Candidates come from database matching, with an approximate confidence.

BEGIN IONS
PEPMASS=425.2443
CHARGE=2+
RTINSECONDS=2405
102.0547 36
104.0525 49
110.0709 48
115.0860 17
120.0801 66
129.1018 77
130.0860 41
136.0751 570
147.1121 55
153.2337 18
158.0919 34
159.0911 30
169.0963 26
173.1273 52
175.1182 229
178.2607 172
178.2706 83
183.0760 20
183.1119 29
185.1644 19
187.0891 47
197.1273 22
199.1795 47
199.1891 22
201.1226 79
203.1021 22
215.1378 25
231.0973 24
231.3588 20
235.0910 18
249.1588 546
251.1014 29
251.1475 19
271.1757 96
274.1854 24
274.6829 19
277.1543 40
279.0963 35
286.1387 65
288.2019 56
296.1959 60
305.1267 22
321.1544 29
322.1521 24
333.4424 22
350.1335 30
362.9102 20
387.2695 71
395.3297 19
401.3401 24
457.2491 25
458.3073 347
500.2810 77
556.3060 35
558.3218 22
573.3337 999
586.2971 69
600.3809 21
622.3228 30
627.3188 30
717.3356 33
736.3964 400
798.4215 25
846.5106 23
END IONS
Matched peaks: 136.0751 immonium Y; 158.0919 y(1)-NH3; 175.1182 y(1); 249.1588 a(2); 251.1014 YD-CO internal; 271.1757 y(2)-NH3; 277.1543 b(2); 279.0963 YD internal; 286.1387 DAV internal; 288.2019 y(2); 350.1335 YDA internal; 387.2695 y(3); 458.3073 y(4); 556.3060 y(5)-NH3; 573.3337 y(5); 736.3964 y(6)
Interpretation: LYDAVLR
Chance of being right: 0.99
Competing matches: none
Modified residues: none
Explained intensity: 67%
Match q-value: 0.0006
Observed mass: 848.474 Da
Residues the ladder does not order: none

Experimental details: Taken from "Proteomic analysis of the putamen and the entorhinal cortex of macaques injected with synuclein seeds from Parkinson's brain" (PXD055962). The sample: organism: Papio (baboon). The peptides come from proteins digested with trypsin. Mass spectrometer: Orbitrap Fusion Lumos. Fragmentation method: HCD.